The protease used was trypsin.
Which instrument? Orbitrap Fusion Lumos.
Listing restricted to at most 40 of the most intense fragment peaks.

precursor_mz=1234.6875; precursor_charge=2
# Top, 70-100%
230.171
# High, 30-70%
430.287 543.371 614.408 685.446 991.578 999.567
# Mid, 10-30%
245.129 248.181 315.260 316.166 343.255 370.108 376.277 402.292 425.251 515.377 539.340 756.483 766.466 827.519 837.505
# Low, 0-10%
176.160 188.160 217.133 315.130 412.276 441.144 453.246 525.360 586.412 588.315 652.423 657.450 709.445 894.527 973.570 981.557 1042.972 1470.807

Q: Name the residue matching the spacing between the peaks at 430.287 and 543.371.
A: Difference 113.084, in line with leucine or isoleucine (L/I) (residue mass 113.084).

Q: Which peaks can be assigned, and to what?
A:
y1	376.277
y2	539.340
y3	652.423
y4	709.445
y5	766.466
y6	837.505
y7	894.527
y8	991.578
b1	343.255
b2	430.287
b3	543.371
b4	614.408
b5	685.446
b6	756.483
b7	827.519
b9	999.567
b2-H2O	412.276
b3-H2O	525.360
b9-H2O	981.557
a1	315.260
a2	402.292
a3	515.377
a4	586.412
a5	657.450
internal PF-CO	217.133
internal PF	245.129
internal AAGD	315.130
internal PFA	316.166
internal PGAGGL	453.246
intact tag	230.171

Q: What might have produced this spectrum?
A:
1. [TMT6plex]-LSLAAAAGDPFAYPGAGGLYK[TMT6plex]: confident, 99%

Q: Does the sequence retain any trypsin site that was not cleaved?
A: None.

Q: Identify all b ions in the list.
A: b1, b2, b3, b4, b5, b6, b7 and b9.

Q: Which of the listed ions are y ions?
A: y1, y2, y3, y4, y5, y6, y7 and y8.

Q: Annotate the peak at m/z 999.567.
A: It is b9 at m/z 999.567: the first 9 residues (LSLAAAAGD), charge 1+.